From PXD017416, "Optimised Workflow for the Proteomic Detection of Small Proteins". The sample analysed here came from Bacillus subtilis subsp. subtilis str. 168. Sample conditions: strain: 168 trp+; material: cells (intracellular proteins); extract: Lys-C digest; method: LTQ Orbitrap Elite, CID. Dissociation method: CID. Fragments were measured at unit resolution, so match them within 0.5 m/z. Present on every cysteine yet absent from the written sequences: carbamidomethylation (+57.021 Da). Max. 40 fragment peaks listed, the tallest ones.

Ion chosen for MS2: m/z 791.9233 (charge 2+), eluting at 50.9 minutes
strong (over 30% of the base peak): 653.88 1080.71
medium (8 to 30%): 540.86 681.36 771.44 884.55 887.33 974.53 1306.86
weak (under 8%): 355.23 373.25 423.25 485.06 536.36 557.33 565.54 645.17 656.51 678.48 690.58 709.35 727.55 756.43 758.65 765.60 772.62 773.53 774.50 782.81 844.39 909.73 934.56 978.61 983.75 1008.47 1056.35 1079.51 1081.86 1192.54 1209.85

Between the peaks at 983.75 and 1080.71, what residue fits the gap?
Gap 96.96: proline (P), residue mass 97.05.

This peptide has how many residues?
14 residues.

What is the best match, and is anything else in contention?
EFPEPVIDVAIEPK
Confidence: high, 99%

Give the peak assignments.
653.88 (y12^2) | 1080.71 (y10) | 771.44 (y7) | 540.86 (y10^2) | 884.55 (y8) | 1306.86 (y12) | 681.36 (b6-H2O) | 557.33 (y5) | 373.25 (y3) | 1008.47 (b9-H2O) | 983.75 (y9) | 1081.86 (y10 iso1) | 1079.51 (b10-H2O) | 656.51 (y6) | 1209.85 (y11) | 355.23 (y3-H2O) | 772.62 (y7 iso1) | 727.55 (y13^2)

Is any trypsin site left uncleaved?
It has none.

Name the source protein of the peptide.
Elongation factor G (fusA, P80868), residues 401 to 414.